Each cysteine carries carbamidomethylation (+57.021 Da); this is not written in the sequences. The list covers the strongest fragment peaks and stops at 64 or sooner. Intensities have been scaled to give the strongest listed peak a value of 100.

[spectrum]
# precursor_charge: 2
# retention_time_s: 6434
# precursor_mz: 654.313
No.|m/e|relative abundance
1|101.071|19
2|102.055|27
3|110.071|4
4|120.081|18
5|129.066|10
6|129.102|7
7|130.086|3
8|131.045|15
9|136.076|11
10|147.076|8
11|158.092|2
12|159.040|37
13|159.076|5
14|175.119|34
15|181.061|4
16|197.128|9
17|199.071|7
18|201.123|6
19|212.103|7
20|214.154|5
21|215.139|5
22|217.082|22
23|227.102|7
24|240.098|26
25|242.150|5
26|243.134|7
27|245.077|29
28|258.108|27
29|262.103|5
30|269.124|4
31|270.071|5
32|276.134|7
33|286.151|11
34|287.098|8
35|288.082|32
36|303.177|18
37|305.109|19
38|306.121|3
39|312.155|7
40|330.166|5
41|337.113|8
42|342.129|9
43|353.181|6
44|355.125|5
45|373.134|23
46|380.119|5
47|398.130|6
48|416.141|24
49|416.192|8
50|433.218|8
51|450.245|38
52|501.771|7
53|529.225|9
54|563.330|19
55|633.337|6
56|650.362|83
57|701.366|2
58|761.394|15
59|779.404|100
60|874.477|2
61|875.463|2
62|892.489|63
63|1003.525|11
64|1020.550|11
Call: (+43.01)-DEQLESLFQR
Confidence: 0.99
Modifications: carbamylation on the N-terminus
Molecular formula: C55H86N16O21
Matched intensity: 78%
Cleavages seen: 9 of 9
Protein match: Eukaryotic translation initiation factor 2 subunit 1 (EIF2S1, P05198)
Order taken from the database: none
Fragment matches: 101.071 immonium Q; 102.055 immonium E; 120.081 immonium F; 131.045 a1; 158.092 y1-NH3; 159.040 b1; 175.119 y1; 199.071 internal ES-H2O; 201.123 internal SL; 214.154 internal QL-CO; 215.139 internal LE-CO; 217.082 internal ES; 240.098 internal EQ-H2O; 242.150 internal QL; 243.134 internal LE; 258.108 internal EQ; 270.071 b2-H2O; 276.134 internal FQ; 286.151 y2-NH3; 288.082 b2; 303.177 y2; 312.155 internal LES-H2O; 330.166 internal LES; 398.130 b3-H2O; 416.141 b3; 433.218 y3-NH3; 450.245 y3; 501.771 y8-H2O²⁺; 529.225 b4; 563.330 y4; 633.337 y5-NH3; 650.362 y5; 761.394 y6-H2O; 779.404 y6; 874.477 y7-H2O; 875.463 y7-NH3; 892.489 y7; 1003.525 y8-NH3; 1020.550 y8

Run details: Source organism: Homo sapiens. Experimental condition: material: T lymphocyte nuclei; extract: TiO2 phosphopeptide enrichment; silac mix: resting vs IL-2 stimulated 5 min. The enzyme used for digestion was trypsin. Fragmentation = HCD.